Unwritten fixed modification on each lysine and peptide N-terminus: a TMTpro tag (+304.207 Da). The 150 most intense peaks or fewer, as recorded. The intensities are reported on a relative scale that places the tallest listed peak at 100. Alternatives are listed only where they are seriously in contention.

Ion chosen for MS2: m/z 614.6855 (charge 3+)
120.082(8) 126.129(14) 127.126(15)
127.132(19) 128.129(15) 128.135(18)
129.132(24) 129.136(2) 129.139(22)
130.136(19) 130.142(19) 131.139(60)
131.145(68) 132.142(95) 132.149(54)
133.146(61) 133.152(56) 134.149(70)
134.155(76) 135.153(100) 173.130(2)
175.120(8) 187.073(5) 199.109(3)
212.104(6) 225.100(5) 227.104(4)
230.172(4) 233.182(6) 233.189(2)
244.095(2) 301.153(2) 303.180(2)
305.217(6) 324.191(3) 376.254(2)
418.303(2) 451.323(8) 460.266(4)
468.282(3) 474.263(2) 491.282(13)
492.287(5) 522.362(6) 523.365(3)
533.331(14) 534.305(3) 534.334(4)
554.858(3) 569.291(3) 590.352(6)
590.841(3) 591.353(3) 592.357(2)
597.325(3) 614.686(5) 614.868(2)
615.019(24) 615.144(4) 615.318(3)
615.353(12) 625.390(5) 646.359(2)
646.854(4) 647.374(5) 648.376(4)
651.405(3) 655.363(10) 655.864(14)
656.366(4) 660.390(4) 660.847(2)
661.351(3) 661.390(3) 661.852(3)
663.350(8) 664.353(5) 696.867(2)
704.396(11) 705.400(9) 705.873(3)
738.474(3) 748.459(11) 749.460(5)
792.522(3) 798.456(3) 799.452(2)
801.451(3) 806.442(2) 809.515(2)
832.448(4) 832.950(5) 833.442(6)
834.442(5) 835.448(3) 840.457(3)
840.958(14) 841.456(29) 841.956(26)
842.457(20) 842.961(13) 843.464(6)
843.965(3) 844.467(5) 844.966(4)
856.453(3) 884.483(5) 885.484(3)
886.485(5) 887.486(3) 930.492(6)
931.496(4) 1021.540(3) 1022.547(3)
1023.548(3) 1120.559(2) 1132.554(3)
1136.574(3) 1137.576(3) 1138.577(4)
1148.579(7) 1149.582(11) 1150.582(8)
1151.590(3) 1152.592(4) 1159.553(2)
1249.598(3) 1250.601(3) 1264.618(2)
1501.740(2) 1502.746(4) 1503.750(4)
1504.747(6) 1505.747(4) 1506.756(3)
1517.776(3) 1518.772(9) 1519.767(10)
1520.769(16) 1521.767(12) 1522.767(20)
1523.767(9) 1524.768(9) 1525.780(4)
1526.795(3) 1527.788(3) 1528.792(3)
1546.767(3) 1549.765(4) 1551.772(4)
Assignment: LDEREFPEAK
Estimated probability: 0.99
Chemical formula: C70[13C]14H134N16[15N]4O25 | Bond coverage: 8 of 9 | Organism: Mus musculus | Neutral mass: 1841.035 Da
What each peak is: 451.32 y1, 522.36 y2, 651.41 y3, 748.46 y4, 590.84 y7^2+, 655.36 y8^2+, 418.30 b1, 533.33 b2, 474.26 b5^2+, 660.85 b8^2+, 646.36 y8-18^2+, 646.85 y8-17^2+, 801.45 b4-17, 930.49 b5-17, 614.69 parent^3+, 120.08 imm(F), 305.22 tag ion, 126.13 reporter, 127.13 reporter, 127.13 reporter, 128.13 reporter, 128.14 reporter, 129.13 reporter, 129.14 reporter, 129.14 reporter, 130.14 reporter, 130.14 reporter, 131.14 reporter, 131.15 reporter, 132.14 reporter, 132.15 reporter, 133.15 reporter, 133.15 reporter, 134.15 reporter, 134.16 reporter, 135.15 reporter, 523.37 y2 M+1, 534.33 b2 M+1, 655.86 y8^2+ M+1, 656.37 y8^2+ M+2, 661.35 b8^2+ M+1, 661.85 b8^2+ M+2, 749.46 y4 M+1, 931.50 b5-17 M+1

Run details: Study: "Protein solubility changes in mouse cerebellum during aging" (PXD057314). organism=Mus musculus. Sample details: run type: fraction series; material: cerebellum; fraction: 54. Enzymatic digestion was performed using trypsin. Acquisition: HCD on Orbitrap Exploris 480.